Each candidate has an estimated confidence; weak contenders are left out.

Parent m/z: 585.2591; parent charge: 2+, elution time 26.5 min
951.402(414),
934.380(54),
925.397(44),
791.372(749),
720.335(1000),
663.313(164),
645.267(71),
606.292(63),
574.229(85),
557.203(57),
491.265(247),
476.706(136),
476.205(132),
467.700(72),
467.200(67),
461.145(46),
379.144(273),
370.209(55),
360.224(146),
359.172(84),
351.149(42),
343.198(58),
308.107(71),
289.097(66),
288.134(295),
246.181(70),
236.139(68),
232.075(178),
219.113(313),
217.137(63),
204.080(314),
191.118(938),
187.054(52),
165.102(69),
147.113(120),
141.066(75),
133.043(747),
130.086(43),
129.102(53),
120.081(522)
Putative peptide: AFC[Carbamidomethyl]AGGDMNVK (confidence 99%)
Formula: C48H76N14O16S2 | Error: +2.7 ppm | Matched intensity: 87% | Bond coverage: 9 of 10 | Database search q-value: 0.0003 | Source protein: 1,4-dihydroxy-2-naphthoyl-CoA synthase (menB, A0A2A6EHD2) | Taxon: Prevotella intermedia | Neutral mass: 1168.504 Da
Ions assigned: 120.081 immonium F | 129.102 y1-H2O | 130.086 y1-NH3 | 133.043 immonium C(cam) | 147.113 y1 | 191.118 a2 | 204.080 internal-C[Carbamidomethyl]A-CO | 219.113 b2 | 232.075 internal-C[Carbamidomethyl]A | 246.181 y2 | 289.097 internal-C[Carbamidomethyl]AG | 308.107 internal-FC[Carbamidomethyl] | 343.198 y3-NH3 | 351.149 a3 | 360.224 y3 | 379.144 b3 | 467.200 y9-H2O++ | 467.700 y9-H2O++ isotope | 476.205 y9++ | 476.706 y9++ isotope | 491.265 y4 | 606.292 y5 | 663.313 y6 | 720.335 y7 | 791.372 y8 | 934.380 y9-NH3 | 951.402 y9

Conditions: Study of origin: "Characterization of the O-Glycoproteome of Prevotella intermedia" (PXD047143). Sampled organism(s): Prevotella intermedia ATCC 25611 = DSM 20706. Sample conditions: strain: ATCC 25611. Cleaved with trypsin. Recorded with HCD fragmentation (instrument: Orbitrap Fusion Lumos).